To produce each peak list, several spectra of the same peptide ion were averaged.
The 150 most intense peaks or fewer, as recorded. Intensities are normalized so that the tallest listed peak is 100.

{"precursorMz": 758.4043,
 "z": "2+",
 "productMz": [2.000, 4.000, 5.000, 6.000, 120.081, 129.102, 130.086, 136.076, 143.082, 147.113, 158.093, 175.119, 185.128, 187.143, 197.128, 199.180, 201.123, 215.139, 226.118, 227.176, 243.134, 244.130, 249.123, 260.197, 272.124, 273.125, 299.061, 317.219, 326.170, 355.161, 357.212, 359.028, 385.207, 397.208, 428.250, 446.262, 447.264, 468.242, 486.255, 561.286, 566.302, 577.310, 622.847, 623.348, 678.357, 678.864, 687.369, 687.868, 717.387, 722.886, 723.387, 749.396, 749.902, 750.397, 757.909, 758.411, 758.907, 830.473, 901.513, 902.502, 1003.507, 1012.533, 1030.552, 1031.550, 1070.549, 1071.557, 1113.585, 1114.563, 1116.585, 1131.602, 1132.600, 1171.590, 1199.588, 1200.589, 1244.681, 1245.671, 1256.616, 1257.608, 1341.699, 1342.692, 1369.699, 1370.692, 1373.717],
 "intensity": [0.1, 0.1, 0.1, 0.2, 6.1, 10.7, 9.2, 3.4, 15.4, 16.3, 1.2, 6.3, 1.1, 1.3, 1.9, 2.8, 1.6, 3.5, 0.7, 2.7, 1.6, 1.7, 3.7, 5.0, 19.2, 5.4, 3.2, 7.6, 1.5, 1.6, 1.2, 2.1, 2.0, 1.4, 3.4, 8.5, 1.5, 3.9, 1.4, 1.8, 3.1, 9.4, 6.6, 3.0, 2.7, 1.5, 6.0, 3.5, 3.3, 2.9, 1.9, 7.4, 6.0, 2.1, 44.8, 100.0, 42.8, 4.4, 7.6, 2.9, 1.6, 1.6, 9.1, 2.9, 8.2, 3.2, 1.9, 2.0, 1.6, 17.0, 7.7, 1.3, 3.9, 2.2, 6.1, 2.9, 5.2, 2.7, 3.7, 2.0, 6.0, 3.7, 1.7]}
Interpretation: AAELTEALRDEGLK (confident)
Mods: none
Theoretical neutral mass: 1514.7940 Da
Explained intensity: 82%
Bonds covered: 13 of 13
Protein's organism: Escherichia coli
Fragment ions: {"147.113": "y1", "260.197": "y2", "317.219": "y3", "446.262": "y4", "561.286": "y5", "717.387": "y6", "830.473": "y7", "901.513": "y8", "1030.552": "y9", "1131.602": "y10", "566.302": "y10 2+", "1244.681": "y11", "622.847": "y11 2+", "1373.717": "y12", "687.369": "y12 2+", "722.886": "y13 2+", "143.082": "b2", "272.124": "b3", "385.207": "b4", "486.255": "b5", "1070.549": "b10", "1199.588": "b11", "1256.616": "b12", "1369.699": "b13", "129.102": "y1-H2O", "130.086": "y1-NH3", "428.250": "y4-H2O", "1012.533": "y9-H2O", "1113.585": "y10-H2O", "1114.563": "y10-NH3", "678.357": "y12-H2O 2+", "468.242": "b5-H2O", "244.130": "a3", "357.212": "a4", "1171.590": "a11", "1341.699": "a13", "749.396": "p-H2O 2+", "758.411": "p 2+", "185.128": "internal AL", "187.143": "internal LT-CO", "197.128": "internal LT-H2O", "215.139": "internal LT", "243.134": "internal EL", "273.125": "b3 iso1", "447.264": "y4 iso1", "623.348": "y11 2+ iso1", "678.864": "y12-H2O 2+ iso1", "687.868": "y12 2+ iso1", "723.387": "y13 2+ iso1", "749.902": "p-H2O 2+ iso1", "750.397": "p-H2O 2+ iso2", "758.907": "p 2+ iso1", "902.502": "y8 iso1", "1031.550": "y9 iso1", "1071.557": "b10 iso1", "1132.600": "y10 iso1", "1200.589": "b11 iso1", "1245.671": "y11 iso1", "1257.608": "b12 iso1", "1342.692": "a13 iso1", "1370.692": "b13 iso1"}

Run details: Sample organism: Escherichia coli. Peptides were fragmented with HCD.